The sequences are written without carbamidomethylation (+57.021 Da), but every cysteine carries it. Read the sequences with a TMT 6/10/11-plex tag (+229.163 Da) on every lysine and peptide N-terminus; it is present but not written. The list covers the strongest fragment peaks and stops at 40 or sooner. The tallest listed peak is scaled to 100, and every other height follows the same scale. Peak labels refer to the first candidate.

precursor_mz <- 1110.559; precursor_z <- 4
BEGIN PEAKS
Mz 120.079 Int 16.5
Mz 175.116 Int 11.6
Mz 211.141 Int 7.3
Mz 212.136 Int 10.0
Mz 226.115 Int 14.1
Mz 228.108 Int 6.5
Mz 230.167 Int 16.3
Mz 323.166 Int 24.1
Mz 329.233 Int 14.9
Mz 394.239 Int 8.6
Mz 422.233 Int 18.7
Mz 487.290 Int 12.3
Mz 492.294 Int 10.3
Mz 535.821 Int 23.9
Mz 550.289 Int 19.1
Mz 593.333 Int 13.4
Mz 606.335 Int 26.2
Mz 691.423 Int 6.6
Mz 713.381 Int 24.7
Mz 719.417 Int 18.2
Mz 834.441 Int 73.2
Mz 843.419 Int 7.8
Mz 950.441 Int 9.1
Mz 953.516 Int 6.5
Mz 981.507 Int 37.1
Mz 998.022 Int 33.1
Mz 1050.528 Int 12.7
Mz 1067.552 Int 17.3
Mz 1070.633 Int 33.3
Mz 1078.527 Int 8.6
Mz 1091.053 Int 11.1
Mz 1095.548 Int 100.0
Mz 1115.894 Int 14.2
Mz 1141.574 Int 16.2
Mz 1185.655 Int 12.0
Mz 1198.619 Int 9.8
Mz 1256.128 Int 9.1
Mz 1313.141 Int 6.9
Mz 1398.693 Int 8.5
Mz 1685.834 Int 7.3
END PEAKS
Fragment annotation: 175.12 y1, 487.29 y5, 713.38 y7, 1070.63 y8, 535.82 y8++, 1185.66 y9, 593.33 y9++, 1685.83 y13, 843.42 y13++, 998.02 y16++, 1091.05 y18++, 1141.57 y19++, 1313.14 y22++, 329.23 b1, 492.29 b2, 606.34 b3, 719.42 b4, 834.44 b5, 981.51 b6, 1095.55 b7, 1078.53 b7-NH3, 691.42 a4, 953.52 a6, 1067.55 a7, 211.14 int(PL), 226.12 int(PQ), 323.17 int(PPQ), 422.23 int(PPQV), 550.29 int(PPQVQ), 120.08 imm. F, 230.17 cleaved tag
Possible identities:
1) VYNLDFNPPQVQGIDDITGEPLVQQEDDKPEAVAAR, high
Mods: only the fixed ones
Molecular formula: C190[13C]8H310N48[15N]2O65
Matched intensity: 88%
Cleavages seen: 17 of 35
From protein: Adenylate kinase 4, mitochondrial (Ak4, Q9WUR9)
Location: 135-170
Observed mass: 4438.207 Da

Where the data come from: Sampled organism(s): Mus musculus. Experimental condition: run type: fraction series; material: striatum; mixed conditions: vehicle + L-dopa and sitagliptin + L-dopa; fraction: fraction 05. The protein sample was treated with trypsin for digestion. The spectra come from Orbitrap Exploris 240, and fragmentation was by HCD.